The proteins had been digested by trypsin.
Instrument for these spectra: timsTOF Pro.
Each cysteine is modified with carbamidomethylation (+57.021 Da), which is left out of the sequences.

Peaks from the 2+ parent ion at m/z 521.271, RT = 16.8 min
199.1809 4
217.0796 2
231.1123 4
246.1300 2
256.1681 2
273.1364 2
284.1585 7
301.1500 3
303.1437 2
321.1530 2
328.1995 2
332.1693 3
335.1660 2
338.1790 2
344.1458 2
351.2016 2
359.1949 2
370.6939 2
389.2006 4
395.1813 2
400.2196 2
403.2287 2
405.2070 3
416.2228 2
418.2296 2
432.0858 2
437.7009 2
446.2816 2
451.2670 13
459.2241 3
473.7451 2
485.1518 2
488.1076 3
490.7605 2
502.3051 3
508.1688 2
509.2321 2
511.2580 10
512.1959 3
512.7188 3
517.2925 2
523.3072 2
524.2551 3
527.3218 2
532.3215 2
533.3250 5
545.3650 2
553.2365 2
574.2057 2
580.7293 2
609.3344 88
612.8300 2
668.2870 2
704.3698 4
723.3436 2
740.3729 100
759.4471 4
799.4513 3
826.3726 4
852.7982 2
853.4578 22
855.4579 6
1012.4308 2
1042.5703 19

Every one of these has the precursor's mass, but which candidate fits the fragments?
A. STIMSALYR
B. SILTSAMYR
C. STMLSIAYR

A = STIMSALYR. b and y ion matches: 7 for A, 2 for B and 4 for C.

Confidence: very high
Peak assignments:
| m/z | ion |
|---|---|
| 338.18 | y2 +YR |
| 451.27 | y3 +L |
| 609.33 | y5 +SA |
| 740.37 | y6 +M |
| 370.69 | y6++ |
| 853.46 | y7 +I |
| 704.37 | b7 |
| 321.15 | y2-NH3 |
| 723.34 | y6-NH3 |
| 418.23 | y7-H2O++ |
| 284.16 | b3-H2O |